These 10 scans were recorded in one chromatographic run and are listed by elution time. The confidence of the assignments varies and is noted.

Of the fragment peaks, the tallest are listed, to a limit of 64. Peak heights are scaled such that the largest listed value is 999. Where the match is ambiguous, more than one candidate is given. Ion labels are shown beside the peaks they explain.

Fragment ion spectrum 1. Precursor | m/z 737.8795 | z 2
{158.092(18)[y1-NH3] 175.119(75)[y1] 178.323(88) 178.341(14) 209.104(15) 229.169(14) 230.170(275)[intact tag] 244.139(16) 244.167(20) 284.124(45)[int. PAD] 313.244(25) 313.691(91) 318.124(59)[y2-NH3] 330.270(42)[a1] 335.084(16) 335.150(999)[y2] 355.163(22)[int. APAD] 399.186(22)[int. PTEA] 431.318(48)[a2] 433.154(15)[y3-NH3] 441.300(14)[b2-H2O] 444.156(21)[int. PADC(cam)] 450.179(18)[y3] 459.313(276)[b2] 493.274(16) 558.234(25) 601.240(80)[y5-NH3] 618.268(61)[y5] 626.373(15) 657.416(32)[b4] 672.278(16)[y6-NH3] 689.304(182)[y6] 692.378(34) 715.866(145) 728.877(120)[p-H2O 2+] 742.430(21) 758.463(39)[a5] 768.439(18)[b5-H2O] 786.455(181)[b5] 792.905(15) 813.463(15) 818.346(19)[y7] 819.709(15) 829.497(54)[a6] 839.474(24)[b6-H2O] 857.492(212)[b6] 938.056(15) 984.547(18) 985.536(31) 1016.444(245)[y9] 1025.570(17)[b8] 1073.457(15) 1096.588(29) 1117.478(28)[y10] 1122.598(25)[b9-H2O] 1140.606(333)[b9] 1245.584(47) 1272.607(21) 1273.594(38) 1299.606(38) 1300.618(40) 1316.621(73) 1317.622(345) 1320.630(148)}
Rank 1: (tmt)-KTPTEAPADC(cam)R, probability 0.55; alternatively K(tmt)TPTEAPADC(cam)R, probability 0.40

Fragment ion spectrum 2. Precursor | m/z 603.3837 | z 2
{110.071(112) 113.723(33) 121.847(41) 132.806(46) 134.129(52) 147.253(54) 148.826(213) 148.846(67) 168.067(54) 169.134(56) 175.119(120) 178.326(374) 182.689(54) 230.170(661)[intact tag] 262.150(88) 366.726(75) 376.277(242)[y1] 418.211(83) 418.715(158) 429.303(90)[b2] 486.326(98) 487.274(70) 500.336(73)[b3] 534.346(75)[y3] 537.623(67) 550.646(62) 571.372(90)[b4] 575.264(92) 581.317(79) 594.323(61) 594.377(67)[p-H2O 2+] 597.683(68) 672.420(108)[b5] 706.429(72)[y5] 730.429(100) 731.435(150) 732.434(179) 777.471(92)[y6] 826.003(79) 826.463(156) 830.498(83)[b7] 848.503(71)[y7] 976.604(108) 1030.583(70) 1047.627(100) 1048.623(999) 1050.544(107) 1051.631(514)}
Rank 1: K(tmt)AAATSAK(tmt), probability 0.55; alternatively (tmt)-KAAATSAK(tmt), probability 0.25; alternatively something unlisted, probability 0.20

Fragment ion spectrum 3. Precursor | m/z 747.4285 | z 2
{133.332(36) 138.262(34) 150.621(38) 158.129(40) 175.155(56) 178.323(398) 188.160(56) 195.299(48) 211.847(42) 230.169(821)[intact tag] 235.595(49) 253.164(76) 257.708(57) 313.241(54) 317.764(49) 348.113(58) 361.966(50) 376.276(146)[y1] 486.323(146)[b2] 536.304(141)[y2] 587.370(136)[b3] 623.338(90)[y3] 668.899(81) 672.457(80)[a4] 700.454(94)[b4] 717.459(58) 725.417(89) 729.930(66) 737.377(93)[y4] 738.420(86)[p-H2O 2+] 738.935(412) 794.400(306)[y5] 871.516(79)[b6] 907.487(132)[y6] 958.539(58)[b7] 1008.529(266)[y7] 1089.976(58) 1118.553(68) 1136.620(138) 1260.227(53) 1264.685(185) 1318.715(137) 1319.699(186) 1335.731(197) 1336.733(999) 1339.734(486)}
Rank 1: K(tmt)QTIGNSC(cam)K(tmt), probability 0.90

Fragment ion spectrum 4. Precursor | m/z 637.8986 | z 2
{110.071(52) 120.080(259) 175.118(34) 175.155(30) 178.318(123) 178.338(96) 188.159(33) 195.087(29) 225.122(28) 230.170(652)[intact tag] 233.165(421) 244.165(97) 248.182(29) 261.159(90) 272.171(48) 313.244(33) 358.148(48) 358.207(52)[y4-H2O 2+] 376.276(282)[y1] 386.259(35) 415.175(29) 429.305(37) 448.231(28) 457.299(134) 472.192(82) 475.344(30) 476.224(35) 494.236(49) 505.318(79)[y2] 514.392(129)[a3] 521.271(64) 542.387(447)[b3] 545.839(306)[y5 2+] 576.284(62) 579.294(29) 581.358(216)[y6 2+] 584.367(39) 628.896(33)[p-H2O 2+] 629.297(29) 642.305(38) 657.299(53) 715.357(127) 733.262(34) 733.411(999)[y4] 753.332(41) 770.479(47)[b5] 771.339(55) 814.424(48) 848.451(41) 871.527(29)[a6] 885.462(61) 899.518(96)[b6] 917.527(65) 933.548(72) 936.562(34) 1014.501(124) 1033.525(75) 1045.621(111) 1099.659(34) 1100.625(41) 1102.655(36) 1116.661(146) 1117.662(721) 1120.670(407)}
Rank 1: LAK(tmt)PMEK(tmt), probability 0.95

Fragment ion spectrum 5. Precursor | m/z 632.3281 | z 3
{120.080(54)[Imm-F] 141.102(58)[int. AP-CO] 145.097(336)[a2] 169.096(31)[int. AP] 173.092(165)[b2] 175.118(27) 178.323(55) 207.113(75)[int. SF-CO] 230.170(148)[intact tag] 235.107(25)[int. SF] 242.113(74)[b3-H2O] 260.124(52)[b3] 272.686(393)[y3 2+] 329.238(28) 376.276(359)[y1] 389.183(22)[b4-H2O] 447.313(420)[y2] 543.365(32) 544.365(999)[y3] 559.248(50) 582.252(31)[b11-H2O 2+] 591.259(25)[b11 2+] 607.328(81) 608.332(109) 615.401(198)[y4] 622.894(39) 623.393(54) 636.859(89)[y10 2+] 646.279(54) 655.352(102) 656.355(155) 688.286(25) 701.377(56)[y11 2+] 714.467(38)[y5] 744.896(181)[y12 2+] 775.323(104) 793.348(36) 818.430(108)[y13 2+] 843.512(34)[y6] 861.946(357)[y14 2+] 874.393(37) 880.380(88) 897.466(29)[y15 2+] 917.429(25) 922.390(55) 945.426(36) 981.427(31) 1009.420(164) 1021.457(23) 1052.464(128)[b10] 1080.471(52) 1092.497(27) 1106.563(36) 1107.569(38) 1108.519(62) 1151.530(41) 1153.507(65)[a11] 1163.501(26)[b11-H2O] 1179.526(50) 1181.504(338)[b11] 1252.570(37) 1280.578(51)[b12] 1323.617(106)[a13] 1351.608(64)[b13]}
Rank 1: TASFSESRADEVAPAK(tmt), probability 0.99

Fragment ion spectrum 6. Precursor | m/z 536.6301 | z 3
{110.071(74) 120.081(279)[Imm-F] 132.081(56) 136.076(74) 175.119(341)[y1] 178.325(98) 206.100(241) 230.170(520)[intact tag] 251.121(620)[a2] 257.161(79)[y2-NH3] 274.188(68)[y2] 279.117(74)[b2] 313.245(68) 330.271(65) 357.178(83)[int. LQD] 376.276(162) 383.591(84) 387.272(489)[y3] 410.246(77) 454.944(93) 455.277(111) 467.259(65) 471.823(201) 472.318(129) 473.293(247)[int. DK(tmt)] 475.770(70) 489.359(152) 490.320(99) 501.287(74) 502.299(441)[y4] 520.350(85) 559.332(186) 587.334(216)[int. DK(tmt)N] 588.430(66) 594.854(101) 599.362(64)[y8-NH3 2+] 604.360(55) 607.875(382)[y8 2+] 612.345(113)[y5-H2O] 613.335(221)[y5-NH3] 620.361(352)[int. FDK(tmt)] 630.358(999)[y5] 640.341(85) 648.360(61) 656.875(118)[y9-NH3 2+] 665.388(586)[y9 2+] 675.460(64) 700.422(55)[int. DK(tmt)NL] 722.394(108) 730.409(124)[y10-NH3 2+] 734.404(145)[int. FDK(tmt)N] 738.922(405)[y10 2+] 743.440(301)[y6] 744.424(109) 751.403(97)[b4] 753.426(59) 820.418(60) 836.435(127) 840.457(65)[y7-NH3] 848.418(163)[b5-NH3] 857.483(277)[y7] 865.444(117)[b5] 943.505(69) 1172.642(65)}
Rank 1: MFDK(tmt)NLQDLVR, probability 0.99

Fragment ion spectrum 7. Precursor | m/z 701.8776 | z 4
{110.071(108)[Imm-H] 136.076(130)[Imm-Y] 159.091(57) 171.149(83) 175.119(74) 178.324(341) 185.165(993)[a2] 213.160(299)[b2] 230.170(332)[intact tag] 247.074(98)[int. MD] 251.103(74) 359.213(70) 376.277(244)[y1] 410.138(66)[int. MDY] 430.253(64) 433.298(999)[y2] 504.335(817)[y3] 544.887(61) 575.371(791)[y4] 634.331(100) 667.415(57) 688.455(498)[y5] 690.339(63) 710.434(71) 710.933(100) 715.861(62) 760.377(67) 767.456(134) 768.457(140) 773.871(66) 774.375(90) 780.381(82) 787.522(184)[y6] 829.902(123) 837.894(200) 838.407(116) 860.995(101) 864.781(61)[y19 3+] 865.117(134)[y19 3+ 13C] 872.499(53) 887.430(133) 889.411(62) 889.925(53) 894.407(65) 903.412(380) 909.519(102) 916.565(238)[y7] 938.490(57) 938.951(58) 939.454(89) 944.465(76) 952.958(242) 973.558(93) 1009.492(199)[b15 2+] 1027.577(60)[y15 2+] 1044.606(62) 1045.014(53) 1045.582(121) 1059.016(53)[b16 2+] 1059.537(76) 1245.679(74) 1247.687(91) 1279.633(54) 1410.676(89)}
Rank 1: VIMDYESLEK(tmt)ANHEEVLAAGK(tmt), probability 0.90

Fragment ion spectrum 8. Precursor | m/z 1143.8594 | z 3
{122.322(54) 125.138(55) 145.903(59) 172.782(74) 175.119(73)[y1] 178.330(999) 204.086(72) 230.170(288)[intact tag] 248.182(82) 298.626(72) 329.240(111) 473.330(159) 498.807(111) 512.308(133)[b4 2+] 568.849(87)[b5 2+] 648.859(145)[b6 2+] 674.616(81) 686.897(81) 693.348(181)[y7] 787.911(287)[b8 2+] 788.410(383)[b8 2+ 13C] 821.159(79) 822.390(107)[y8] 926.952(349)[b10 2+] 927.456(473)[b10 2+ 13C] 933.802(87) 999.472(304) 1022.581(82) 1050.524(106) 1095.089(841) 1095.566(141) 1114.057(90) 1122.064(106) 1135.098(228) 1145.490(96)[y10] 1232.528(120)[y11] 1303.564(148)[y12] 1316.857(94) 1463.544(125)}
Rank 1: (tmt)-YK(tmt)C(cam)LIC(cam)YDYDLC(cam)ASC(cam)YESGATTTR at M+1, probability 0.90

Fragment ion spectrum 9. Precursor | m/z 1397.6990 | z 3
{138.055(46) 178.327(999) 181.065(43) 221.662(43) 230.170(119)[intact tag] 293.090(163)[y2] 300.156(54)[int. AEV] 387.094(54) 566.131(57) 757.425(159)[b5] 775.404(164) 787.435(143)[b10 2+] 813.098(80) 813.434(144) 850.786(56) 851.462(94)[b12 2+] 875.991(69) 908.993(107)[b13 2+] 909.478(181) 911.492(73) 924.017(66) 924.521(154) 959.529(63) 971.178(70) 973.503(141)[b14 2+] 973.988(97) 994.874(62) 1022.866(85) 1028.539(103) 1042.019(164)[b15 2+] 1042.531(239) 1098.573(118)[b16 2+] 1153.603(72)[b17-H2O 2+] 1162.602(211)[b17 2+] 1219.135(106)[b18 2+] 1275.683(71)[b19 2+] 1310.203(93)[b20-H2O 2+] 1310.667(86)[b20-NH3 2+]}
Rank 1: (tmt)-LAEVDK(tmt)C(cam)LADGADEHLQLISLC(cam)ATVMQQLSQNC(cam) at M+2, probability 0.90

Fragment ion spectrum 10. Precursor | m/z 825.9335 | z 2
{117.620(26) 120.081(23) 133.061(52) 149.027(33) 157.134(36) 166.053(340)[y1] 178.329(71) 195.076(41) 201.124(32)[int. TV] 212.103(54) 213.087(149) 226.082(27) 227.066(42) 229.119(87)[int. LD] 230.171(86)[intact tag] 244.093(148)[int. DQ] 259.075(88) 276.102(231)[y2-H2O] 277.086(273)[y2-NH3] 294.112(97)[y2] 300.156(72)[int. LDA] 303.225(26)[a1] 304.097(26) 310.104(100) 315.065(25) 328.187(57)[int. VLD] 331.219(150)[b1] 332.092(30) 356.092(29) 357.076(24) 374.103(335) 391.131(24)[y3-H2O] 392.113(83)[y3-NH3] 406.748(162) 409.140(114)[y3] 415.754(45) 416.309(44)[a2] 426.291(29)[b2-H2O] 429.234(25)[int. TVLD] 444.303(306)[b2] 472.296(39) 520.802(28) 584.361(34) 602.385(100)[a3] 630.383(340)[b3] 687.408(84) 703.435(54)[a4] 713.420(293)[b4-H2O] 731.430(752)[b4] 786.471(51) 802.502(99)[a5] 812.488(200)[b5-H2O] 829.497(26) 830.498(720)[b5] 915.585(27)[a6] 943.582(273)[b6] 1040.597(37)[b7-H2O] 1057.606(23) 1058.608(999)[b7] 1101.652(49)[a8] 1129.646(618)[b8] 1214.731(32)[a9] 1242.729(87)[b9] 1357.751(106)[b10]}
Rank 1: (tmt)-TLWTVLDAIDQM(ox), probability 0.99

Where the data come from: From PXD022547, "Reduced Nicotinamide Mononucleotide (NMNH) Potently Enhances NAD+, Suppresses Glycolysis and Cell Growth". The sample analysed here came from Homo sapiens. Conditions of this sample: material: cultured cells. Proteins were subjected to digestion with trypsin. MS2 spectra: HCD, acquired on Orbitrap Fusion Lumos.